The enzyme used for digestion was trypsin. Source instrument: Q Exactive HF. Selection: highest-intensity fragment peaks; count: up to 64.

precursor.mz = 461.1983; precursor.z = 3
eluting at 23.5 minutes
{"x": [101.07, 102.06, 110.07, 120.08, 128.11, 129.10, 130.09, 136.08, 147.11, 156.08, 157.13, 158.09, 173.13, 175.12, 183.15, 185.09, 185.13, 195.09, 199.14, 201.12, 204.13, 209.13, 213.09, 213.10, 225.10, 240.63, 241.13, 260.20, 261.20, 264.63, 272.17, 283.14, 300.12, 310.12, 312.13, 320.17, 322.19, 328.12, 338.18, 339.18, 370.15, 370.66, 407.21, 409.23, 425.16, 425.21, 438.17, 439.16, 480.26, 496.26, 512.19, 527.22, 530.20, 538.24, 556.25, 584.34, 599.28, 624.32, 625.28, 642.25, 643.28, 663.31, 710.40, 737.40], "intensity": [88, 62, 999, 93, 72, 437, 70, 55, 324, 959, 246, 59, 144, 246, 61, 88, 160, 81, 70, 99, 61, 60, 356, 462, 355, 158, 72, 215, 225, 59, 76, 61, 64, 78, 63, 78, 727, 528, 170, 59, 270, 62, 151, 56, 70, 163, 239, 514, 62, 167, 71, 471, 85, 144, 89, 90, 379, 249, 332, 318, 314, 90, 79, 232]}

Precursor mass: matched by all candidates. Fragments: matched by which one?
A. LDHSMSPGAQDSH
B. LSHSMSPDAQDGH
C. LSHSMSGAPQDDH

Answer B: LSHSMSPDAQDGH. Ion matches (b and y): 1 for A, 11 for B and 7 for C.

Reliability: secure, 99%
Fragment annotation:
y1 156.08
y2 213.10
y3 328.12
y5 527.22
y6 642.25
y7++ 370.15
b2 201.12
b3 338.18
b4 425.21
b5 556.25
b6 643.28
y2-H2O 195.09
y3-H2O 310.12
y4-H2O 438.17
y4-NH3 439.16
b3-H2O 320.17
b4-H2O 407.21
b5-H2O 538.24
a2 173.13
int(SP) 185.09
int(PD) 213.09
int(SH) 225.10
int(SPD) 300.12
int(SHS) 312.13
Q immonium 101.07
H immonium 110.07